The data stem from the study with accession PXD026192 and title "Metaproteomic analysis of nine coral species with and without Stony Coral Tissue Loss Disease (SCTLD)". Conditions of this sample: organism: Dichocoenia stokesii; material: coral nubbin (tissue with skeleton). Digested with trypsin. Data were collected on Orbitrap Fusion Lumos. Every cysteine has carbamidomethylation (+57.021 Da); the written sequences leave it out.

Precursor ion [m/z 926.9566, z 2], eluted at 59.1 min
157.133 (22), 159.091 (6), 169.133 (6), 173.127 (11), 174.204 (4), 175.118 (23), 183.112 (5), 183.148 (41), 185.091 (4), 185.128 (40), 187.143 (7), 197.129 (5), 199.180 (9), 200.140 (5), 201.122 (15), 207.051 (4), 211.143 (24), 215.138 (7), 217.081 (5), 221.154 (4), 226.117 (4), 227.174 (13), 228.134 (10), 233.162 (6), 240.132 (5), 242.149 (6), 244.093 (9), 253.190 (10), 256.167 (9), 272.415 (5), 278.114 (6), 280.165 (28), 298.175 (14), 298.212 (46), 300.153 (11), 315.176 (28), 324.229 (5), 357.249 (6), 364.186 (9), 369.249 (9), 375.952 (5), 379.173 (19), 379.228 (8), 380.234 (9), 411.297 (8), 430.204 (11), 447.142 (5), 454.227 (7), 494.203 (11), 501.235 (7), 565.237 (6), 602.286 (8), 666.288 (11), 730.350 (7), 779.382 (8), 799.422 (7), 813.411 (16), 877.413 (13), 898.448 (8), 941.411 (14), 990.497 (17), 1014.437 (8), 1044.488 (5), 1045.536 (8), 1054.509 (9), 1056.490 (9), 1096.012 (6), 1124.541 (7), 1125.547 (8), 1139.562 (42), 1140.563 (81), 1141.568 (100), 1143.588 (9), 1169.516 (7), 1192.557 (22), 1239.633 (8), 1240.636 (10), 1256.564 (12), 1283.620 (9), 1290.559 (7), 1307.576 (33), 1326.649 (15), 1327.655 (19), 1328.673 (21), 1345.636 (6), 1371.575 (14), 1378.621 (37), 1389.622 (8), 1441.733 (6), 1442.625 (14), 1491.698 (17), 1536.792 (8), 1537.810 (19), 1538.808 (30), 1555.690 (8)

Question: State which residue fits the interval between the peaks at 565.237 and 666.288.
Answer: Observed 101.051, residue mass 101.048, matched to threonine (T).

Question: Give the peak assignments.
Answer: {"y1+ +R": 175.118, "y5+": 565.237, "y6+ +T": 666.288, "y8+ +FQ": 941.411, "y9+ +L": 1054.509, "y10+ +D": 1169.516, "y11+ +S": 1256.564, "y12+ +D": 1371.575, "y13+ +A": 1442.625, "y14+ +L": 1555.690, "b2+ +AL": 185.128, "b3+ +L": 298.212, "b4+ +L": 411.297, "b8+": 799.422, "a2+": 157.133}

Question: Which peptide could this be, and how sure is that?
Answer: ALLLADSDLFQTSN(deam)GMR
Probability correct: 0.90

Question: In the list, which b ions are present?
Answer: b2, b3, b4 and b8.

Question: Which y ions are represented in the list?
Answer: y1, y5, y6, y8, y9, y10, y11, y12, y13 and y14.

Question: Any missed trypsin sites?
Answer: No site was missed.